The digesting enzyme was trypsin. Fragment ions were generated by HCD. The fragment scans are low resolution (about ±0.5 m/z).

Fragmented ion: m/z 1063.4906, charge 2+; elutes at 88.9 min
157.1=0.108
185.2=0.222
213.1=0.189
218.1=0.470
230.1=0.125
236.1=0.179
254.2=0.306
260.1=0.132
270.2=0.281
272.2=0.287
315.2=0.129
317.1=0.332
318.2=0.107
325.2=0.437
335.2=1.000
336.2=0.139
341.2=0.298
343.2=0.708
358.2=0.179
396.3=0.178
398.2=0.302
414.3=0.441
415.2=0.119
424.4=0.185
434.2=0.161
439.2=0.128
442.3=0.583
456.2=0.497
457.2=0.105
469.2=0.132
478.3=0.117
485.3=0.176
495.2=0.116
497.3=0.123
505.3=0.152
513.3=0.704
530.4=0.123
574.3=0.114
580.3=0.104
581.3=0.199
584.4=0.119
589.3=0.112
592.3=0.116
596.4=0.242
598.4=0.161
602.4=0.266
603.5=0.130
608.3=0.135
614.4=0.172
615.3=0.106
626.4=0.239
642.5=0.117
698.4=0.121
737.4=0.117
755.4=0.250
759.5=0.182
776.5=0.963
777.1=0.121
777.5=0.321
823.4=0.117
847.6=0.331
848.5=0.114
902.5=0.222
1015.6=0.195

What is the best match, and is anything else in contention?
1) GPDQDIEFIYTAPSSAVC[Carbamidomethyl]GV (99%)

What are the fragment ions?
270.2 b3, 317.1 y3-H2O, 335.2 y3, 398.2 b4, 434.2 y4, 485.3 a5, 495.2 b5-H2O, 505.3 y5, 513.3 b5, 574.3 y6-H2O, 592.3 y6, 598.4 a6, 608.3 b6-H2O, 626.4 b6, 737.4 b7-H2O, 755.4 b7, 776.5 y8, 847.6 y9, 848.5 y9 M+1, 902.5 b8, 1015.6 b9